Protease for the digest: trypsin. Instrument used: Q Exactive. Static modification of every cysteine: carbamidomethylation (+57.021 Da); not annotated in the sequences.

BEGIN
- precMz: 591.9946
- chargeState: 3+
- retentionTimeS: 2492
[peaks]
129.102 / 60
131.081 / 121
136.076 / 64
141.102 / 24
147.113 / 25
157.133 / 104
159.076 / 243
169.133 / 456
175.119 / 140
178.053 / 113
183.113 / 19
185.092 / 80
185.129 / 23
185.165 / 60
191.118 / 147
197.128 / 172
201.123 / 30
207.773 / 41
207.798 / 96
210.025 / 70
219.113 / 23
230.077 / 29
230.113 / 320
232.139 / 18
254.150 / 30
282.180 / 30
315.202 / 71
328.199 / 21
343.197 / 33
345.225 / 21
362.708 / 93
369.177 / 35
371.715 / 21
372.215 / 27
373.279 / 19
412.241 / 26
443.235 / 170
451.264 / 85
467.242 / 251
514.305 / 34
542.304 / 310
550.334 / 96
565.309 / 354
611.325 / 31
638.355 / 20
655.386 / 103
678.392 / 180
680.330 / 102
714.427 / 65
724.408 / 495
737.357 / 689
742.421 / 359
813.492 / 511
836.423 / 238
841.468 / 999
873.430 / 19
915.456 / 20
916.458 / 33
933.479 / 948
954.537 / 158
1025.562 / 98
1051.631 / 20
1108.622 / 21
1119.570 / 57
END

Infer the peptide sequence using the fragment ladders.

The precursor ion at m/z 591.9946 carries charge 3+, so its neutral mass is 1772.962 Da.

In the y series, reading runs from the C-terminus and begins at water plus a proton (19.018):
y1 175.119: +156.101 = R
y2 232.139: +57.020 = G
y3 345.225: +113.086 = L/I
y5 565.309: +220.084 = a gap (could be G + Y, in either order)
y6 680.330: +115.021 = D
y7 737.357: +57.027 = G
y8 836.423: +99.066 = V
y9 933.479: +97.056 = P
y? 1119.570: +186.091 = a gap (could be W, or S + V, in either order)
Last y ion to whole peptide (MH+): 654.40 = an unassigned stretch

For the b series, read from the N-terminus and start from a proton (1.007):
b? 443.235: +442.228 = an unassigned stretch
b? 542.304: +99.069 = V
b? 655.386: +113.082 = L/I
b? 742.421: +87.035 = S

From b 742.421, y 933.479 and the neutral mass: 99.08 = V

What the steps support is (442.228 Da)VLSVPVGD(220.084 Da)LGR; they leave the rest open. Read L as L or I.

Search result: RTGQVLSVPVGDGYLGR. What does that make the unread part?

The gap of 442.228 is RTGQ, calculated 442.229.
The gap of 220.084 is GY, calculated 220.085.
Whole peptide: calculated 1772.953 Da, measured 1772.962.

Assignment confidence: 99%
Identified fragments: 933.479 y9, 737.357 y7, 724.408 b7-H2O, 169.133 internal VP-CO, 742.421 b7, 565.309 y5, 542.304 b5, 467.242 y9(2+), 159.076 internal TG, 836.423 y8, 197.128 internal VP, 443.235 b4, 175.119 y1, 131.081 internal TG-CO, 655.386 b6, 680.330 y6, 362.708 b7-H2O(2+), 714.427 a7, 136.076 immonium Y, 1119.570 y11, 369.177 y7(2+), 514.305 a5, 916.458 y9-NH3, 254.150 internal PVG, 201.123 internal LS, 230.077 internal GDG, 412.241 b8-H2O(2+), 371.715 b7(2+), 345.225 y3, 328.199 b6(2+), 915.456 y9-H2O, 638.355 b6-NH3, 183.113 internal LS-H2O, 232.139 y2